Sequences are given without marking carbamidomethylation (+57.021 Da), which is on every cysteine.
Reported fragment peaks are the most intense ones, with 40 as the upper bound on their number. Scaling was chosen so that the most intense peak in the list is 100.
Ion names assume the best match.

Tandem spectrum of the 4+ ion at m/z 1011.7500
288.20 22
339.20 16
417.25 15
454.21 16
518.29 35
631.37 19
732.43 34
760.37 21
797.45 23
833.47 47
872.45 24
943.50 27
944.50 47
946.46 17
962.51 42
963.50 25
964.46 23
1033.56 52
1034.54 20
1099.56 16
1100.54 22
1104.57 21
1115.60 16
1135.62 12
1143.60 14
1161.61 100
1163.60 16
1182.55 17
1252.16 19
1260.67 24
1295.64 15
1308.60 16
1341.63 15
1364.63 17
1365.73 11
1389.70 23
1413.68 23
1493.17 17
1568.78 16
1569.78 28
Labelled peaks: 288.20 (y2) | 417.25 (y3) | 518.29 (y4) | 631.37 (y5) | 732.43 (y6) | 833.47 (y7) | 962.51 (y8) | 1033.56 (y9) | 1104.57 (y10) | 1161.61 (y11) | 1260.67 (y12) | 1389.70 (y13) | 944.50 (y8-H2O) | 1143.60 (y11-H2O)
Candidates, best first: {"EELDKYWSQQIEESTTVVTTQSAEVGAAETTLTELR picked at isotope +1": "strong, 85%", "none of these": "very weak, 15%"}
PTMs: none
Formula: C173H276N44O67
Bond coverage: 12 of 35
Protein: Keratin, type I cytoskeletal 18 (KRT18, P05783)
Position in protein: 265-300
Species: Homo sapiens
Neutral mass: 4042.971 Da (M+1 peak)

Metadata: The sample analysed here came from Homo sapiens. Conditions of this sample: strain: OVISE; material: cultured cells; genotype: ARID1A mutant with tet-inducible wild-type ARID1A; treatment: vehicle (DMSO); time: 96 h; medium: RPMI 1640 with 10% fetal calf serum. Protease for the digest: trypsin. Peptides were fragmented with HCD.